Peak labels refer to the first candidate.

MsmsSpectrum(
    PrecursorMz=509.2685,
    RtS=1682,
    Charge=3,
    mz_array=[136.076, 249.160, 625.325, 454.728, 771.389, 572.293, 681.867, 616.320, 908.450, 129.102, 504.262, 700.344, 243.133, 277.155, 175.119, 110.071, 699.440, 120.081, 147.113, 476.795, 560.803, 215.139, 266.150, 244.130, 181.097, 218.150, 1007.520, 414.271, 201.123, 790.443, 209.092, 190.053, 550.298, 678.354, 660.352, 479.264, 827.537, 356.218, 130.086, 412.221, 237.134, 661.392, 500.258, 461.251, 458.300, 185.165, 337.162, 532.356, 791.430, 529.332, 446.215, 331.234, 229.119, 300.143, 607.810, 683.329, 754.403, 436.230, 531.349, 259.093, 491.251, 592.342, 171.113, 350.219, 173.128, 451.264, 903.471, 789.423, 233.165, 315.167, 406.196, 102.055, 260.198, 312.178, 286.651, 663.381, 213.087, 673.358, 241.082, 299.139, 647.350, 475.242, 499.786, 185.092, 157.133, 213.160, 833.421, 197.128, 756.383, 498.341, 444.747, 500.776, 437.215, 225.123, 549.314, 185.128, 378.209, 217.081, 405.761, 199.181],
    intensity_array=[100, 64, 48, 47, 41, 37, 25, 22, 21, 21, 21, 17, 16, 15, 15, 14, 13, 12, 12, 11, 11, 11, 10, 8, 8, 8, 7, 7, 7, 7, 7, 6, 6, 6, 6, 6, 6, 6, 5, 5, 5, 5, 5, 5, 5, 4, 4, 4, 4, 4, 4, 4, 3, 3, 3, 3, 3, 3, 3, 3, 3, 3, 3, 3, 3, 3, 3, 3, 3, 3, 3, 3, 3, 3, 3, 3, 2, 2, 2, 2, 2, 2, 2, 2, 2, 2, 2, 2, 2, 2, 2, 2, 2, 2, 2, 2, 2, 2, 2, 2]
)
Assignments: imm E = 102.06, imm H = 110.07, imm Y = 136.08, y1 = 175.12, internal IV-CO = 185.17, internal IV = 213.16, internal LE-CO = 215.14, internal LE-H2O = 225.12, internal VH = 237.13, internal LE = 243.13, a2 = 249.16, b2 = 277.16, y4++ = 286.65, y2 = 312.18, internal HAQ = 337.16, internal IVH = 350.22, internal LEI = 356.22, b6++ = 378.21, b3 = 406.20, internal VHAQ = 436.23, y7-NH3++ = 446.22, y7++ = 454.73, y3 = 475.24, internal EIVH = 479.26, y8++ = 504.26, y9++ = 560.80, y4 = 572.29, b10++ = 607.81, y10-H2O++ = 616.32, y10++ = 625.33, y11-NH3++ = 673.36, y11++ = 681.87, y5-NH3 = 683.33, y5 = 700.34, y6 = 771.39, y7 = 908.45, y8 = 1007.52
Candidates:
#1 YLEIVHAQPYHR	near certain, 99%
Elemental formula: C71H104N20O18; Calculated mass: 1524.7837 Da; Precursor error: -0.0 ppm; Bonds covered: 11 of 11; Precursor neutral mass: 1524.784 Da; Order not fixed by the main ion series: none

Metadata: Sample details: run type: standard. Fragmented using HCD. No biological sample was used; the peptides were synthesised.